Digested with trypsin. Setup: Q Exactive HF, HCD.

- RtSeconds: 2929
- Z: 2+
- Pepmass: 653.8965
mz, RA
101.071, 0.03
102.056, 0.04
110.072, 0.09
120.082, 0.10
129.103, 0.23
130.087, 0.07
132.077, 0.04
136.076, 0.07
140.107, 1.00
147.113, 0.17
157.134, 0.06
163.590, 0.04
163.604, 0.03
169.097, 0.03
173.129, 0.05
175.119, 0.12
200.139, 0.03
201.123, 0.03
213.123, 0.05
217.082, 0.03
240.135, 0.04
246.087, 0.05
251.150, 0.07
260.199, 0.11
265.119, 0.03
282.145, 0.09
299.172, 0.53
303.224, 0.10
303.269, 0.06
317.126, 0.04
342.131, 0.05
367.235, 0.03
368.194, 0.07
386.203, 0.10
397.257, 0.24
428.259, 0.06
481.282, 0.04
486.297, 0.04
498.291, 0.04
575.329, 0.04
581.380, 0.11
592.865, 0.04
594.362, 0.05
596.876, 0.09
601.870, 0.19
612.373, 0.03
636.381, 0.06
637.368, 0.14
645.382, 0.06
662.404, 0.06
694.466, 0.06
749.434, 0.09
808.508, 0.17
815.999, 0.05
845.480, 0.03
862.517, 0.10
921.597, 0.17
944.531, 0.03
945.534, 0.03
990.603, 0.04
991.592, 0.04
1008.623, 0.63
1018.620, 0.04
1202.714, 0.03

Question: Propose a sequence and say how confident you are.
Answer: NK[+56.0262]SLNLK[+56.0262]HIK 0.90

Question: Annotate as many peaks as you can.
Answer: 1008.623 (y(8)), 299.172 (b(2)), 397.257 (y(3)), 129.103 (y(1)-H2O), 808.508 (y(6)), 921.597 (y(7)), 147.113 (y(1)), 581.380 (y(4)), 260.199 (y(2)), 386.203 (b(3)), 110.072 (H immonium), 282.145 (b(2)-NH3), 596.876 (y(9)^2+), 368.194 (b(3)-H2O), 130.087 (y(1)-NH3), 251.150 (int HI), 694.466 (y(5)), 645.382 (prec-NH3^2+), 173.129 (int SL-CO), 991.592 (y(8)-NH3), 990.603 (y(8)-H2O), 481.282 (b(4)-H2O), 201.123 (int SL)